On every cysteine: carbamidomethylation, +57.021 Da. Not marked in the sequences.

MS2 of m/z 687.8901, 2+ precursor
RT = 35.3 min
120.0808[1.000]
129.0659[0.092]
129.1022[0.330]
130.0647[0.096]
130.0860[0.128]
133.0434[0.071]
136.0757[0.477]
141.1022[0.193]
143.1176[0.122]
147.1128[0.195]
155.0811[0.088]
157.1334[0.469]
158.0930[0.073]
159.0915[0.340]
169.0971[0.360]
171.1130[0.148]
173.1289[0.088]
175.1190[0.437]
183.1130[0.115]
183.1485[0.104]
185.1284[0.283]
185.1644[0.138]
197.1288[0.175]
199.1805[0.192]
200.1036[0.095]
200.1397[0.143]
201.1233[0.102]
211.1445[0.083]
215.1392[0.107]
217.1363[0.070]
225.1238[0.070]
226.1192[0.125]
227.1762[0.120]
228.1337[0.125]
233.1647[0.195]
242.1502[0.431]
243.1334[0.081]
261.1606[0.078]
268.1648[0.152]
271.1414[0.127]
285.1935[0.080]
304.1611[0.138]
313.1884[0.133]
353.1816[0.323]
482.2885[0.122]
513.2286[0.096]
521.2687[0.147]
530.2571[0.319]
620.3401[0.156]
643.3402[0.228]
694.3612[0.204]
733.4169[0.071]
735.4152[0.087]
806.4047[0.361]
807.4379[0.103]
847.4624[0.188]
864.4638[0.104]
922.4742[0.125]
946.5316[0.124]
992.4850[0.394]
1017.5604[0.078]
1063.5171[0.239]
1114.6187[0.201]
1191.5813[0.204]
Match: IFPAVNIVASSTR
Reliability: 99%
Other contenders: none close
PTMs: none
Chemical formula: C62H103N17O18
Error: -0.8 ppm
Explained intensity: 24%
Backbone bonds with an ion: 8 of 12
Residues the ladder does not order: I1-F2, A9-T12
Assignments: imm. F at 120.0808; y1+ at 175.1190; y11+ at 1114.6187; a2+ at 233.1647; y8+ at 847.4624; y6+ at 620.3401; internal PAV at 268.1648; y5+ at 521.2687; y9+ at 946.5316; b2+ at 261.1606; y10+ at 1017.5604; y1-NH3+ at 158.0930; y7+ at 733.4169

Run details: Proteins were digested with trypsin. Data were collected with HCD fragmentation on Q Exactive HF.